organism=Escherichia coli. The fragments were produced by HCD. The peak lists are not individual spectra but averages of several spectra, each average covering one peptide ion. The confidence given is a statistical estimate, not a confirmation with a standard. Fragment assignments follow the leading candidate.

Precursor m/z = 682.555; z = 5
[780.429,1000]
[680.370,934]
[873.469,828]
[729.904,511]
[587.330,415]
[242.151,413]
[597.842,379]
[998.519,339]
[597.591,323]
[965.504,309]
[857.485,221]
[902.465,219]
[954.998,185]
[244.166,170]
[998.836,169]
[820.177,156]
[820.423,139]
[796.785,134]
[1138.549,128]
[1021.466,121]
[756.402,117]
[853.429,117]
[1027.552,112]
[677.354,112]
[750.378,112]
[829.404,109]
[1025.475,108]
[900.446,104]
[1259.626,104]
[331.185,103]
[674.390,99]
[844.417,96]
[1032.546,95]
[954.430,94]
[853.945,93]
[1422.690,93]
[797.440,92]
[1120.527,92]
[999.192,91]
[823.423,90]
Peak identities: y11++ 680.370, y12++ +V 729.904, y13++ +T 780.429, y15++ +YW 954.998, y16++ +S 998.519, y24+++ 965.504, y26+++ +SV 1027.552, b2+ +IQ 242.151, b8+ 873.469, y21-H2O++ 1259.626, b15-H2O++ 823.423, b20-NH3++ 1138.549
Suggested sequence: IQSSVTTRPDISQSYWTVWGMRKNEALVR - 90%
Modifications: none
Theoretical neutral mass: 3407.7408 Da
Species: Escherichia coli
Order not fixed by the main ion series: I1-Q2, S4-V5, T6-R8, P9-Q13, Y15-W16, W19-R29